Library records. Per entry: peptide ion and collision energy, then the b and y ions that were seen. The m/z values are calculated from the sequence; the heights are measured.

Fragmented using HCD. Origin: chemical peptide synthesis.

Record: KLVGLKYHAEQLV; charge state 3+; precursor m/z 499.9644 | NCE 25
118.086 350 y1
231.170 110 y2
242.186 20 b2
341.255 30 b3
398.276 20 b4
470.292 20 b8(2+)
505.811 20 b9(2+)
511.360 50 b5
570.332 90 b10(2+)
628.854 20 y11(2+)
634.362 999 b11(2+)
685.396 20 y12(2+)
690.904 749 b12(2+)

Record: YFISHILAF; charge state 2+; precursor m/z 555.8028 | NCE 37
166.086 999 y1
237.123 280 y2
311.139 240 b2
324.661 70 b5(2+)
381.203 30 b6(2+)
424.223 40 b3
511.255 30 b4
600.350 30 y5
648.314 340 b5
687.382 40 y6
761.398 240 b6
800.466 30 y7
874.482 60 b7
945.519 20 b8

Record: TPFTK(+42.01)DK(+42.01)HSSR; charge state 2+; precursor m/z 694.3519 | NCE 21
175.119 170 y1
199.108 70 b2
262.151 70 y2
346.176 80 b3
349.183 210 y3
447.224 50 b4
486.242 160 y4
521.767 210 y8(2+)
595.302 999 y9(2+)
617.329 50 b5
643.828 709 y10(2+)
656.347 220 y5
732.356 240 b6
771.374 200 y6
902.462 50 b7
941.480 160 y7
1039.521 70 b8
1042.528 260 y8
1189.596 60 y9

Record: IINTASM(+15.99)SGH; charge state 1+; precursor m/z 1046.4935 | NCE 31
156.077 320 y1
213.098 220 y2
227.175 120 b2
300.130 509 y3
341.218 100 b3
442.266 110 b4
447.166 480 y4
513.303 200 b5
534.198 999 y5
600.335 130 b6
605.235 440 y6
706.282 220 y7
820.325 490 y8

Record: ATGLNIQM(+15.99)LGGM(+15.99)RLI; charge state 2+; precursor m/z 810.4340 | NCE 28
173.092 100 b2
230.114 120 b3
245.186 20 y2
343.198 180 b4
401.287 180 y3
457.241 310 b5
525.775 70 y9(2+)
548.323 80 y4
570.325 350 b6
582.317 70 y10(2+)
605.344 270 y5
639.339 120 y11(2+)
662.365 929 y6
688.345 170 b13(2+)
695.881 50 y12(2+)
698.383 80 b7
724.392 160 y13(2+)
744.887 160 b14(2+)
774.915 90 y14(2+)
775.449 470 y7
845.419 80 b8
922.485 529 y8
958.503 70 b9
1015.524 40 b10
1050.543 999 y9
1163.628 330 y10
1219.581 10 b12
1277.670 390 y11
1390.755 10 y12
1447.776 50 y13

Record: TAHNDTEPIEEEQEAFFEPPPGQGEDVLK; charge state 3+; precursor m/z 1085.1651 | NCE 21
147.113 20 y1
260.197 20 y2
424.194 20 b4
471.748 10 y9(2+)
520.275 20 y10(2+)
568.801 999 y11(2+)
633.322 40 y12(2+)
660.356 20 y6
706.856 20 y13(2+)
747.821 20 b13(2+)
769.311 70 b7
780.391 20 y14(2+)
812.342 60 b14(2+)
847.861 160 b15(2+)
921.395 220 b16(2+)
942.489 30 y9
979.448 30 b9
994.929 180 b17(2+)
1039.542 90 y10
1059.450 559 b18(2+)
1073.502 10 y19(2+)
1107.977 30 b19(2+)
1108.491 80 b10
1136.595 819 y11
1237.533 20 b11
1243.092 10 y22(2+)
1265.637 110 y12
1412.706 80 y13
1494.634 10 b13
1559.774 40 y14
1694.714 20 b15
1841.782 10 b16

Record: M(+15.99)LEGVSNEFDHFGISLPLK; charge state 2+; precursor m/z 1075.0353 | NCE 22
261.127 184 b2
357.250 999 y3
470.334 173 y4
546.259 214 b5
557.366 336 y5
727.471 153 y7
747.334 143 b7
874.540 184 y8
880.454 418 y16(2+)
944.976 336 y17(2+)
945.441 204 b17(2+)
1011.599 296 y9
1138.472 224 b10
1273.694 204 y11
1402.737 153 y12
1592.705 285 b14
1603.812 438 y14
1759.901 133 y16
1792.821 398 b16

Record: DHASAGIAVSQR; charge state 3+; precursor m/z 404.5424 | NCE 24
175.119 90 y1
195.608 10 y3(2+)
245.143 80 y4(2+)
253.093 50 b2
270.114 10 b6(2+)
280.661 40 y5(2+)
303.178 70 y2
324.130 60 b3
362.175 10 b8(2+)
390.210 999 y3
411.162 40 b4
482.199 40 b5
489.278 669 y4
539.221 859 b6
560.315 699 y5
652.305 500 b7
723.342 340 b8
822.410 10 b9

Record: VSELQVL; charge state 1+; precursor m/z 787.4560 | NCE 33
132.102 294 y1
187.108 367 b2
231.170 73 y2
316.150 999 b3
359.229 118 y3
429.234 823 b4
557.293 793 b5
656.361 250 b6

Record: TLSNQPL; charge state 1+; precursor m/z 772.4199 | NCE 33
132.102 230 y1
215.139 649 b2
229.155 999 y2
302.171 250 b3
357.213 80 y3
416.214 380 b4
544.273 719 b5
641.325 40 b6

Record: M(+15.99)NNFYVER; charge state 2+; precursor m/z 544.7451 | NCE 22
175.119 250 y1
262.086 619 b2
304.162 639 y2
357.184 20 y5(2+)
376.129 350 b3
403.230 609 y3
471.227 10 y7(2+)
523.197 460 b4
566.293 999 y4
686.260 130 b5
713.362 789 y5
785.329 70 b6
827.405 779 y6
914.371 60 b7
941.448 220 y7

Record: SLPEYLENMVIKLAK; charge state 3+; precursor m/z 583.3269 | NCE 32
147.113 129 y1
201.123 290 b2
218.150 140 y2
286.710 32 y5(2+)
331.234 172 y3
336.244 64 y6(2+)
401.765 43 y7(2+)
458.786 75 y8(2+)
459.329 215 y4
523.307 64 y9(2+)
572.413 515 y5
579.849 140 y10(2+)
661.381 462 y11(2+)
671.481 333 y6
725.902 215 y12(2+)
765.915 64 b13(2+)
774.429 999 y13(2+)
802.522 118 y7
916.565 225 y8
1045.607 268 y9
1158.692 140 y10
1321.755 140 y11
1450.797 21 y12

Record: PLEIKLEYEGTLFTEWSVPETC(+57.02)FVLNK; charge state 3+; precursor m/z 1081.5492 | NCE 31
147.113 40 y1
211.144 100 b2
261.156 120 y2
340.187 200 b3
374.240 100 y3
453.271 120 b4
473.308 60 y4
554.279 150 y9(2+)
581.366 50 b5
603.813 20 y10(2+)
620.377 60 y5
637.337 50 b11(2+)
693.879 50 b12(2+)
694.450 50 b6
767.414 20 b13(2+)
780.407 60 y6
817.937 30 b14(2+)
823.492 90 b7
881.455 100 y7
882.459 70 b15(2+)
986.556 60 b8
1010.498 50 y8
1107.550 999 y9
1115.598 60 b9
1172.620 30 b10
1206.619 100 y10
1273.667 70 b11
1293.651 150 y11
1386.751 70 b12
1479.730 70 y12
1533.820 40 b13
1608.773 20 y13
1634.868 10 b14